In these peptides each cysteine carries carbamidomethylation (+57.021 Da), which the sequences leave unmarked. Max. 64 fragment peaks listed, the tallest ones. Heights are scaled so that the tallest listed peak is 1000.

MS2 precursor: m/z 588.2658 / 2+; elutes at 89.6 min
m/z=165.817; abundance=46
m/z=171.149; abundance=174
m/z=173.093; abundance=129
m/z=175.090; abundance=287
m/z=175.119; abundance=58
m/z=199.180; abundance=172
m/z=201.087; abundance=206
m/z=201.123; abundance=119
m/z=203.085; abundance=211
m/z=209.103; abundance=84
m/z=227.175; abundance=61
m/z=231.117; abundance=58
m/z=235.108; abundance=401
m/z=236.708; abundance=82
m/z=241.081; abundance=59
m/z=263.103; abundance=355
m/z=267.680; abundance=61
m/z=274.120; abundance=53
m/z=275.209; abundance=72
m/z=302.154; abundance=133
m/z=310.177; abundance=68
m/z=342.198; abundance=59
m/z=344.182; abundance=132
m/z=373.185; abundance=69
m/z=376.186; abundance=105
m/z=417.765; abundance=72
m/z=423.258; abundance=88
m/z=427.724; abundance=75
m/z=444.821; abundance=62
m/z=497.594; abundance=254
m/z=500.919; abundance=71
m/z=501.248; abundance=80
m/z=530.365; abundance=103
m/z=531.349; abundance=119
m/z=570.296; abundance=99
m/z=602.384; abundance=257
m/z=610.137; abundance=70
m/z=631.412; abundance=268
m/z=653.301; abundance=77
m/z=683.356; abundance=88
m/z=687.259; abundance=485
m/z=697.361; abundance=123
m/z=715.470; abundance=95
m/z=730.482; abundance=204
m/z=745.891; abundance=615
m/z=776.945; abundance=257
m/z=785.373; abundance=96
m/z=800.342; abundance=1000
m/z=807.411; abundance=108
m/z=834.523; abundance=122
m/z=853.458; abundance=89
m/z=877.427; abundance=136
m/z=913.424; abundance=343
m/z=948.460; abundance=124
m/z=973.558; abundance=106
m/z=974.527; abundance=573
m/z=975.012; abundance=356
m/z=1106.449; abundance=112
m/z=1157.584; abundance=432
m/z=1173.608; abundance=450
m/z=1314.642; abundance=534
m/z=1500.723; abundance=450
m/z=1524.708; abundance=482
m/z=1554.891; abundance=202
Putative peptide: DFIICCGYK (prob. 0.95)
Chemical formula: C52H78N12O15S2
Precursor mass error: +1.7 ppm
Backbone bonds with an ion: 4 of 8
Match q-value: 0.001
Assignments: [(310.177, "y_2"), (687.259, "y_5"), (800.342, "y_6"), (913.424, "y_7"), (263.103, "b_2"), (376.186, "b_3"), (235.108, "a_2")]
Looks chimeric with: AEEEIAALISK/2 at m/z 587.32, with b_2 201.087, y_5 531.349, y_6 602.384, y_7 715.470, y_9 973.558

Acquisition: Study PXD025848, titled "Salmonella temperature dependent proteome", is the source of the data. The specimen is from Salmonella enterica subsp. enterica serovar Typhimurium str. 14028S. Recorded for this sample: strain: 14028s (NCTC 12023); genotype: wild type; material: whole cell lysate; treatment: growth temperature 20 °C; medium: LB medium. Proteins were subjected to digestion with trypsin. Data acquired on Q Exactive.